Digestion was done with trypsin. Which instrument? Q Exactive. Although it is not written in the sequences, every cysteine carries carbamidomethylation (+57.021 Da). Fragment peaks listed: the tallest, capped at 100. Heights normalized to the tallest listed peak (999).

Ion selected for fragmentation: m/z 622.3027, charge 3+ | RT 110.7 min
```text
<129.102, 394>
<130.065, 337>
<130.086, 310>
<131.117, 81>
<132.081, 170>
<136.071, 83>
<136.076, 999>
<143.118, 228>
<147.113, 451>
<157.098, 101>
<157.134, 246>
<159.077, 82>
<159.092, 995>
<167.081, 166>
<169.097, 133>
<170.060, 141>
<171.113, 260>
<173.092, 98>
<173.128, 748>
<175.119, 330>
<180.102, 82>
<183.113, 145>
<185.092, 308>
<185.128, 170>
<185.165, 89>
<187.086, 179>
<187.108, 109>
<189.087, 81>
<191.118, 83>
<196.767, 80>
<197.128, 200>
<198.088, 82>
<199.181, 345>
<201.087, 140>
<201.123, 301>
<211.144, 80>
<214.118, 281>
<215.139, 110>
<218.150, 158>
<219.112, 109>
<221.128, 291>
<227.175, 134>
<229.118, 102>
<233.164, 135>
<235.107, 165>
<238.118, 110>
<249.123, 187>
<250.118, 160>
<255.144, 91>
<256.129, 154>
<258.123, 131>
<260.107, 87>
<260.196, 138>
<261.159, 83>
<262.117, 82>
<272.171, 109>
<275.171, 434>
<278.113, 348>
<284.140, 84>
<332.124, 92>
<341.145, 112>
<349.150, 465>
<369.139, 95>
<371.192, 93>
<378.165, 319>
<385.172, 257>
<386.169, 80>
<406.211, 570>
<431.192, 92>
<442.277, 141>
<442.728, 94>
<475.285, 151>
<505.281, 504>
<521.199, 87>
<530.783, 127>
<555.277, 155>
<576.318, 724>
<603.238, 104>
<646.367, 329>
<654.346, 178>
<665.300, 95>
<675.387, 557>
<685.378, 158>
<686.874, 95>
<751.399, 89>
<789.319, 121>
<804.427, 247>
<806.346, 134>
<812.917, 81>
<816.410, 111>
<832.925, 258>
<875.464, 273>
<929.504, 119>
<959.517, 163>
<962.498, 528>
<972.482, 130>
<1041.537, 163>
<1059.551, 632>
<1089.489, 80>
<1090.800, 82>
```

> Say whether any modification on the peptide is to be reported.
No, nothing to report.

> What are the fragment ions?
147.113 → y1 +K
218.150 → y2 +A
275.171 → y3 +G
406.211 → y4 +M
505.281 → y5 +V
576.318 → y6 +A
675.387 → y7 +V
804.427 → y8 +E
875.464 → y9 +A
962.498 → y10 +S
1059.551 → y11 +P
386.169 → b4
806.346 → b7 +YAW
129.102 → y1-H2O
130.086 → y1-NH3
201.123 → y2-NH3
1041.537 → y11-H2O
369.139 → b4-NH3
603.238 → b6-NH3
789.319 → b7-NH3
238.118 → internal PSA-H2O
256.129 → internal PSA
260.107 → internal MGA
349.150 → internal NYA
371.192 → internal AEVA
385.172 → internal PSAE
555.277 → internal PSAEVA
136.076 → immonium Y
159.092 → immonium W

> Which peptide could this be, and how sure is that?
GDVNYAWPSAEVAVMGAK
Reliability: 99%

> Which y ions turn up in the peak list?
y1, y2, y3, y4, y5, y6, y7, y8, y9, y10 and y11.

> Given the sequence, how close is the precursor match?
We calculate m/z 622.3015, so the error is +2.0 ppm.

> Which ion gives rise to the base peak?
The ion immonium Y gives the peak at m/z 136.076; it corresponds to the immonium ion of tyrosine.